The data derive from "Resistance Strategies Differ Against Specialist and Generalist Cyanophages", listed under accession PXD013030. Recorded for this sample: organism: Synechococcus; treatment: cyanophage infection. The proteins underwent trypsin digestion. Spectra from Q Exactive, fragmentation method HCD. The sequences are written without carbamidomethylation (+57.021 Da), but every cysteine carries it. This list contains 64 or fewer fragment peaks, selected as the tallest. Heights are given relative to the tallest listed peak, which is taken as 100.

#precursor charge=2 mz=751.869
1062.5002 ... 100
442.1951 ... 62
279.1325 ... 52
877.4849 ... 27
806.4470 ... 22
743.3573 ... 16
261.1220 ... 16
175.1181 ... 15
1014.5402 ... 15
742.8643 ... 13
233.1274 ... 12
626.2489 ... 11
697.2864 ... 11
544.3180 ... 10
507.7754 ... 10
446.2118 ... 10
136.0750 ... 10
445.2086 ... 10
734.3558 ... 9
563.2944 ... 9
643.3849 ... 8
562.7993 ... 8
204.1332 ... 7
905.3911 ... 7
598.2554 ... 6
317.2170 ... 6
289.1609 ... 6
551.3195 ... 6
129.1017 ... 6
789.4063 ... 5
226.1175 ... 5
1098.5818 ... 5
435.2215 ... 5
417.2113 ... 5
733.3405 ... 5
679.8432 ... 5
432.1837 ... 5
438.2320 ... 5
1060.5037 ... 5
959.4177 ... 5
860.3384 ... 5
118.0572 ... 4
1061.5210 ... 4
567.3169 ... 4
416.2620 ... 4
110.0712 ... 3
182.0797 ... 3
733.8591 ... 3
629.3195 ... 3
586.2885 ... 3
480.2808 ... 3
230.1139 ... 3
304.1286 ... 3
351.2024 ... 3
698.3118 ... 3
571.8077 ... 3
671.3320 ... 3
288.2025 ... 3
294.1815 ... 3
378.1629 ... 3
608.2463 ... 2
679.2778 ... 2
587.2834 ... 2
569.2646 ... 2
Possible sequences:
1) GSTDQHAYVQQLR [0.99]
Modifications: none
Elemental formula: C63H99N21O22
Intensity explained: 34%
Cleavages seen: 11 of 12
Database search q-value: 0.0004
Precursor neutral mass: 1501.723 Da
Order taken from the database: G1-S2
Peak annotations:
175.1181 → y1
288.2025 → y2
416.2620 → y3
544.3180 → y4
643.3849 → y5
806.4470 → y6
877.4849 → y7
1014.5402 → y8
507.7754 → y8++
571.8077 → y9++
629.3195 → y10++
679.8432 → y11++
626.2489 → b6
697.2864 → b7
959.4177 → b9
563.2944 → y9-NH3++
671.3320 → y11-NH3++
608.2463 → b6-H2O
679.2778 → b7-H2O
598.2554 → a6
742.8643 → prec-H2O++
743.3573 → prec-NH3++
110.0712 → imm(H)
136.0750 → imm(Y)